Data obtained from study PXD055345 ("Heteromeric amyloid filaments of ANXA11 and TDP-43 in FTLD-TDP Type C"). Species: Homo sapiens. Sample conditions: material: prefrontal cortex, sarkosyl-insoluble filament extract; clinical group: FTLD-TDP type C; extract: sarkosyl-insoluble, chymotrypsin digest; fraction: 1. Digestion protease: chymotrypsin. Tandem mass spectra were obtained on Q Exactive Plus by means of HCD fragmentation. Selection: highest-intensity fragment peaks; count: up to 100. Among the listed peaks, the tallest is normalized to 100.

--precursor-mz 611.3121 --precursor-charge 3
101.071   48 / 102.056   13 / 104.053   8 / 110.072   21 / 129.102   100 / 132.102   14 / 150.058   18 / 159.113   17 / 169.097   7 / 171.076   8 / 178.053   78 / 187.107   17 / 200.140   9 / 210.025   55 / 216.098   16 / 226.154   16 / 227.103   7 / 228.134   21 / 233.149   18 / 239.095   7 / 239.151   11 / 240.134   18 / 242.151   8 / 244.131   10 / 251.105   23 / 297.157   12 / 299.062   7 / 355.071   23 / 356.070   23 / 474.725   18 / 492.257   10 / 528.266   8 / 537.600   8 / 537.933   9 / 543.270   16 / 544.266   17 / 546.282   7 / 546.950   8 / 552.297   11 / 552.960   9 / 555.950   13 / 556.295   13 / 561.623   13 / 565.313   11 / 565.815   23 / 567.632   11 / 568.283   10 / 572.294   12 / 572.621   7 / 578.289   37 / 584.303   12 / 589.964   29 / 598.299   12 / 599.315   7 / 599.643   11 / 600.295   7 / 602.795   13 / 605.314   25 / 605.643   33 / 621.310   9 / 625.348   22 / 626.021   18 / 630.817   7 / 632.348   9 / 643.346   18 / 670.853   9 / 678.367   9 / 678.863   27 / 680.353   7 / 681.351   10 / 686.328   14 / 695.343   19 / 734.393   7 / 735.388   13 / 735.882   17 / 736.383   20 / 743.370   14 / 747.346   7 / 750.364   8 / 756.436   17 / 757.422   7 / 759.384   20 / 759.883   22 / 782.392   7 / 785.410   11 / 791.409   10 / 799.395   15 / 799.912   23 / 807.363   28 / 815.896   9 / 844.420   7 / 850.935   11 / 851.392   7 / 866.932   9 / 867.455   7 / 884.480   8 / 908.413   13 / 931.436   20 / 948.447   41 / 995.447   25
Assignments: y_1 +M (150.058), y_2 +T (251.105), y_7 (851.392), y_8 +P (948.447), y_8(2+) (474.725), y_11(2+) +AIQ (630.817), y_12(2+) +E (695.343), y_13(2+) +K (759.384), y_15(2+) +SQ (866.932), y_15(3+) (578.289), b_2 +VS (187.107), b_5 +QKE (572.294), b_6 +A (643.346), b_7 +I (756.436), b_8 +Q (884.480), b_13(2+) (734.393), b_14(2+) +N (791.409), y_12-H2O(2+) (686.328), b_2-H2O (169.097), b_3-H2O (297.157), b_8-NH3 (867.455), a_2 (159.113), prec-H2O(3+) (605.314), prec-NH3(3+) (605.643), int(PKDDK) (584.303), immonium Q (101.071), immonium E (102.056), immonium M (104.053), y_13(2+) isotope (759.883)
Hits:
  VSQKEAIQPKDDKNTM	99%
Mods: none
Theoretical neutral mass: 1830.9146 Da
Precursor error: -0.1 ppm
Share of listed intensity explained: 31%
Protein: Unconventional myosin-Va (MYO5A, Q9Y4I1)
Residues whose order the peaks leave open: K10-K13